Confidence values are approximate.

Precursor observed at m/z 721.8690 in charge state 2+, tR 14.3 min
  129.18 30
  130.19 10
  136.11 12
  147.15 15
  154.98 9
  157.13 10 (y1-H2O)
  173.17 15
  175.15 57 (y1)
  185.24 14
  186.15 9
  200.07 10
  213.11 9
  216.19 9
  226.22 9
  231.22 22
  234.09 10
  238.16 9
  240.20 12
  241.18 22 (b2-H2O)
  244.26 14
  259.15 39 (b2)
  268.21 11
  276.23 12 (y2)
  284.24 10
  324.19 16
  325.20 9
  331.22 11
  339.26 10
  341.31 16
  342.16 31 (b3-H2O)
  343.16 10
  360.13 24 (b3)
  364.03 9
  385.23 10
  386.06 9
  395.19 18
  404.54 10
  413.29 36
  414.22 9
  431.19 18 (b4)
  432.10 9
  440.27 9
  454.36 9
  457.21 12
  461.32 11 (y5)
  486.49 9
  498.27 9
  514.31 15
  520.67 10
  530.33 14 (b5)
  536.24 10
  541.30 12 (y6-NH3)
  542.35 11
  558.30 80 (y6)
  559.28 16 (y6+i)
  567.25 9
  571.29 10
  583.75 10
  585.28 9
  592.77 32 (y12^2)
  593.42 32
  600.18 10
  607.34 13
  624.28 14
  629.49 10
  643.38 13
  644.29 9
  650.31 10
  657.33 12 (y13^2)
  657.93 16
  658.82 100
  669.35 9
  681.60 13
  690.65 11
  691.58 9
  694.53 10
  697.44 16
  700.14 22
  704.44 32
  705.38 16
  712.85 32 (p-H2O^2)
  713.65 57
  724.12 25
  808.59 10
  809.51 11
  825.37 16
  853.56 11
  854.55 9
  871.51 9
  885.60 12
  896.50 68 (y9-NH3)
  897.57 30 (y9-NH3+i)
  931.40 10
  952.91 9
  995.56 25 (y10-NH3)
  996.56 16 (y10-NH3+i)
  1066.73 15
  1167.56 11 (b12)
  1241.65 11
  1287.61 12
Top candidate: EETAVAQRPGGATR, high, 99%
Formula: C58H99N21O22
Monoisotopic mass: 1441.7274 Da
Explained intensity: 33%
Bond coverage: 9 of 13
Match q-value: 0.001
Observed mass: 1441.723 Da

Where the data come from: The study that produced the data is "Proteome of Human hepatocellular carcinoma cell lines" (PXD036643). Sample source (organism): Homo sapiens. Conditions of this sample: run type: fraction series; strain: HCCLM3; material: cultured cells; health: hepatocellular carcinoma; medium: DMEM with 10% fetal bovine serum; extract: whole-cell lysate tryptic peptides, high-pH reversed-phase fractionated; fraction: 1. Protease: trypsin. The measurements used Q Exactive HF as the mass spectrometer and HCD for fragmentation. MS2 resolution: low (0.5 m/z tolerance).